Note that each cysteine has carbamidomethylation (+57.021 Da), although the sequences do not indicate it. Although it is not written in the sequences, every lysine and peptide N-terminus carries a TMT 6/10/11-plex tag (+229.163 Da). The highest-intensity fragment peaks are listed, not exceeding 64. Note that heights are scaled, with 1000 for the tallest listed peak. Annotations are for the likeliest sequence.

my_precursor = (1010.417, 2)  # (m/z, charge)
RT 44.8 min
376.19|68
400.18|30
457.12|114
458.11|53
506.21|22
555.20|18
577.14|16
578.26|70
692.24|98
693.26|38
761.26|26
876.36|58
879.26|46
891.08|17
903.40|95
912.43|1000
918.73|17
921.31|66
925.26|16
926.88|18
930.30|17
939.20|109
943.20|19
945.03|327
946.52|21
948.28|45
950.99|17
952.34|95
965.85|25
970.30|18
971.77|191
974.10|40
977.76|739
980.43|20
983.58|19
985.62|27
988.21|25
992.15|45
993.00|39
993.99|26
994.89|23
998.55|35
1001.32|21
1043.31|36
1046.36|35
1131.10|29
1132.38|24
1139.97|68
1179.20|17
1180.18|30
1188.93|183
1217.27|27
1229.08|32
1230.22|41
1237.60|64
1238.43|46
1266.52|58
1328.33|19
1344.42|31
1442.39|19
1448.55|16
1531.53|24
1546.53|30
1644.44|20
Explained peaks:
| m/z | ion |
|---|---|
| 376.19 | y1 |
| 578.26 | y3 |
| 693.26 | y4 |
| 879.26 | y6 |
| 1046.36 | y7 |
| 506.21 | b2 |
| 692.24 | b4 |
| 1442.39 | b10 |
| 1644.44 | b12 |
| 948.28 | y7-H3PO4 |
| 1230.22 | y9-H3PO4 |
| 761.26 | b5-H3PO4 |
| 876.36 | b6-H3PO4 |
| 1043.31 | b7-H3PO4 |
| 1344.42 | b10-H3PO4 |
| 1546.53 | b12-H3PO4 |
| 1001.32 | precursor-H2O++ |
Suggested sequence: LYADS[+79.9663]DS[+79.9663]GEDSDK, probability 90%
Modifications: phosphorylation on S5 and phosphorylation on S7 | Calculated mass: 2018.8165 Da | Bond coverage: 7 of 12 | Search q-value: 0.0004 | Source protein: Kinesin-like protein KIF1C (Kif1c, O35071) | Residues: 670-682 | Measured neutral mass: 2018.819 Da | Order not fixed by the main ion series: L1-Y2, A3-D4, S5-D6, G8-E9, S11-D12

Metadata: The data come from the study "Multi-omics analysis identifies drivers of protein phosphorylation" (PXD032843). Source species: Mus musculus. The sample: strain: Collaborative Cross strains (mixed in multiplex); material: liver; treatment: fasted 6 hours; extract: Fe-NTA phosphopeptide enrichment; multiplexed samples: male and female mice of 58 Collaborative Cross strains plus pooled reference. The peptides result from digestion with trypsin. Peptides were fragmented with CID. Expect fragment mass errors of up to 0.5 m/z.